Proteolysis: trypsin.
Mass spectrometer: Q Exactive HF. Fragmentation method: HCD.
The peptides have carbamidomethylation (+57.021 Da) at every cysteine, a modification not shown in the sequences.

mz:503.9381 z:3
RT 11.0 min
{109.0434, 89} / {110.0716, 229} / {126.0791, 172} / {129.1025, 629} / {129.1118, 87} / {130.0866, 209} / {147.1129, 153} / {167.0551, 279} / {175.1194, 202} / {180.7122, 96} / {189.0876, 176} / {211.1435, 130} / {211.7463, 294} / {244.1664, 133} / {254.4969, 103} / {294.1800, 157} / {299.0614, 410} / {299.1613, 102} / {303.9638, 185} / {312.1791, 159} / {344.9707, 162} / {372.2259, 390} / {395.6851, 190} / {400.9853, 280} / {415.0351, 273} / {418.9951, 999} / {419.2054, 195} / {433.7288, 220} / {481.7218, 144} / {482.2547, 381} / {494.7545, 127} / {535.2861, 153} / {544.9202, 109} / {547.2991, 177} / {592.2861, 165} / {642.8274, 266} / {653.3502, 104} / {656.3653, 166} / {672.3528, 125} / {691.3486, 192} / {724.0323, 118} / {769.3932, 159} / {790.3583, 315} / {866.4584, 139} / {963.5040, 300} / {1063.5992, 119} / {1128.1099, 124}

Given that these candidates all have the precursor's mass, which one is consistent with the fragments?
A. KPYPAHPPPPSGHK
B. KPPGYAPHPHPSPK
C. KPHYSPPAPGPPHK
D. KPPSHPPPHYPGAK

Which one? D, KPPSHPPPHYPGAK. b and y ions that find a matching peak: 3 for A, 4 for B, 3 for C and 12 for D.

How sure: almost certain
What each peak is: [(147.1129, "y1"), (372.2259, "y4"), (535.2861, "y5"), (672.3528, "y6"), (769.3932, "y7"), (866.4584, "y8"), (433.7288, "y8 2+"), (963.5040, "y9"), (482.2547, "y9 2+"), (642.8274, "y12 2+"), (691.3486, "y13 2+"), (547.2991, "b5"), (129.1025, "y1-H2O"), (130.0866, "y1-NH3"), (419.2054, "int PPSH"), (592.2861, "int PPPHY"), (110.0716, "H immonium")]